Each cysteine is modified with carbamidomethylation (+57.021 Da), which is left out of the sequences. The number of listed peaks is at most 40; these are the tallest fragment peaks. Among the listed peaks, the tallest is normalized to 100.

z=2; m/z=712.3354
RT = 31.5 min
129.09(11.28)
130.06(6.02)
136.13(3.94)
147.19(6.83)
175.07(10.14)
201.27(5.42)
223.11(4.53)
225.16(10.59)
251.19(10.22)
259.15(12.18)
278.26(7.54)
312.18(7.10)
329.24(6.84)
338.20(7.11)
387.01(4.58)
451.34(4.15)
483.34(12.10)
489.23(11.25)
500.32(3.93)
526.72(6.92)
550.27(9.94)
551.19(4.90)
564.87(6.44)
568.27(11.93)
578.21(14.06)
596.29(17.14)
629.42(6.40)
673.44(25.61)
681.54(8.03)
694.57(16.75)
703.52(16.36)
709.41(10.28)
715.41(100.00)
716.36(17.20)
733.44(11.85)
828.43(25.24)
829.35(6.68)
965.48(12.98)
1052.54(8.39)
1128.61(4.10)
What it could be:
1. EELSHLPECPGR (very strong)
Explained intensity: 63% | Observed mass: 1422.656 Da | Order not fixed by the main ion series: P7-E8, P10-G11
Annotated peaks: 175.07 is y1; 329.24 is y3; 489.23 is y4; 715.41 is y6; 828.43 is y7; 965.48 is y8; 483.34 is y8(2+); 1052.54 is y9; 526.72 is y9(2+); 259.15 is b2; 596.29 is b5; 709.41 is b6; 312.18 is y3-NH3; 578.21 is b5-H2O; 568.27 is a5; 703.52 is precursor-H2O(2+); 716.36 is y6+i; 829.35 is y7+i

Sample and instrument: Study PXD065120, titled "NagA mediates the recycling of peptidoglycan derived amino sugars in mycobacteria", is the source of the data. Species: Mycolicibacterium smegmatis. Cleavage enzyme: trypsin. The instrument used was Orbitrap Fusion. Fragment m/z values are accurate only to about 0.5.